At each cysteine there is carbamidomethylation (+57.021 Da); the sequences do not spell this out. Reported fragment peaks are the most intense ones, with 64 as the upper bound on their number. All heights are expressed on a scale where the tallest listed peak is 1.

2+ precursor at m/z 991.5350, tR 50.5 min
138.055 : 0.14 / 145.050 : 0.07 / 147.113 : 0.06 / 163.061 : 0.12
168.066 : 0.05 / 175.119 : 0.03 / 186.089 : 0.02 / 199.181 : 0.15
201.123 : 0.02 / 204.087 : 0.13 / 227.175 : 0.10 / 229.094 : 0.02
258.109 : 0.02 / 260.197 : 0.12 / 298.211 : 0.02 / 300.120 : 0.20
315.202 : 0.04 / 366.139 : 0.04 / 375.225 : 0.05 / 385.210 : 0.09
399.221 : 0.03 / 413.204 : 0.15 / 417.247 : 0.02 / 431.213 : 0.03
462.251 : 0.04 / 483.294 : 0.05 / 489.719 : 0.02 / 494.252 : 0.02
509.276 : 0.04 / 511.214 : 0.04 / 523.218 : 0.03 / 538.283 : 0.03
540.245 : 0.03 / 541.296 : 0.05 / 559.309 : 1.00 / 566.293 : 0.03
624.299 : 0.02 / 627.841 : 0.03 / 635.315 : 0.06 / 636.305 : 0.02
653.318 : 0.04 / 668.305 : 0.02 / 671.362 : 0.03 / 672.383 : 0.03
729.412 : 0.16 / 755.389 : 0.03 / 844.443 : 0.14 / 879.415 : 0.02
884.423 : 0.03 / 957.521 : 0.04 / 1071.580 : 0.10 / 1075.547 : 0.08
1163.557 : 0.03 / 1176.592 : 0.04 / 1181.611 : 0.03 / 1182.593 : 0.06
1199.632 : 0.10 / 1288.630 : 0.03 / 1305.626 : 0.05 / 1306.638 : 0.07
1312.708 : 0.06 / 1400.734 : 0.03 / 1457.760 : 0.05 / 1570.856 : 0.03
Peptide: LIANNGSIQNIDGIPSDIK (confidence 99%)
Modifications: none
Chemical formula: C85H144N24O30
Monoisotopic mass: 1981.0480 Da
Precursor error: +3.7 ppm
Bonds covered: 14 of 18
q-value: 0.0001
Neutral mass: 1981.055 Da
Peak identities: y(1) +K = 147.113, y(2) +I = 260.197, y(3) +D = 375.225, y(4) +S = 462.251, y(5) +P = 559.309, y(6) +I = 672.383, y(7) +G = 729.412, y(8) +D = 844.443, y(9) +I = 957.521, y(10) +N = 1071.580, y(11) +Q = 1199.632, y(12) +I = 1312.708, b(2) +LI = 227.175, b(3) +A = 298.211, y(5)-H2O = 541.296, y(11)-H2O = 1181.611, y(11)-NH3 = 1182.593, b(5)-NH3 = 509.276, b(6)-NH3 = 566.293, b(7)-NH3 = 653.318, a(2) = 199.181, int SI = 201.123, int NN = 229.094, int PSD = 300.120, int IDGI = 399.221, int IPSD = 413.204

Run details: For digestion, trypsin was used. Peptide fragmentation: HCD.